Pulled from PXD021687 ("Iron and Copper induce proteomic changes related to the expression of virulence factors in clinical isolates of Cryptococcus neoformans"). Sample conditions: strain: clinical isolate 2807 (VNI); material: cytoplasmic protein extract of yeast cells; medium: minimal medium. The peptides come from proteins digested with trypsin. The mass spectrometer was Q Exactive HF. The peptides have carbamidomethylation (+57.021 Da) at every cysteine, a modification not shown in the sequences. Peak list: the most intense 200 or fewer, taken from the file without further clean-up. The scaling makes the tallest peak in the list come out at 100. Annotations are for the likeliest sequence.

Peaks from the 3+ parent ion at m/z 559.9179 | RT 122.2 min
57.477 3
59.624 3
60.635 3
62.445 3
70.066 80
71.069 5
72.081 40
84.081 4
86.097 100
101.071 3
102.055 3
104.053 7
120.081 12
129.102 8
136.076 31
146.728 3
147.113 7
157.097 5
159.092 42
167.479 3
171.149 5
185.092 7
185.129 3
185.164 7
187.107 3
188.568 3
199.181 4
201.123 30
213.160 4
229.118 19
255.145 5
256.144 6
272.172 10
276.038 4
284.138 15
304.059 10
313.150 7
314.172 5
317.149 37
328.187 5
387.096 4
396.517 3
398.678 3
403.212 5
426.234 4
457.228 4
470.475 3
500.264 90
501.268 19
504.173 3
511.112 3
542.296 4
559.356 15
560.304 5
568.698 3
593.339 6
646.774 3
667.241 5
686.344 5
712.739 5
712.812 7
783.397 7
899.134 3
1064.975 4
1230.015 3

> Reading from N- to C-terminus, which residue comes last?
It is arginine (R).

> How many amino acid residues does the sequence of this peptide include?
It has 13 residues.

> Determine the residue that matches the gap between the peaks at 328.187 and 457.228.
The observed gap, 129.041, agrees with the residue mass of glutamate (E), 129.043.

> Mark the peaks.
70.066 Imm-P
71.069 Imm-P iso1
72.081 Imm-V
86.097 Imm-L/I
102.055 Imm-E
104.053 Imm-M
136.076 Imm-Y
159.092 Imm-W
185.164 internal-IV-CO
201.123 a2
213.160 internal-IV
229.118 b2
255.145 y2-NH3
256.144 internal-PW-CO
272.172 y2
284.138 internal-PW
328.187 b3
403.212 y3
457.228 b4
500.264 y4
501.268 y4 iso1
504.173 internal-VECD
686.344 y5
783.397 y6

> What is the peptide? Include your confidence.
DIVECDYPWPMPR, almost certain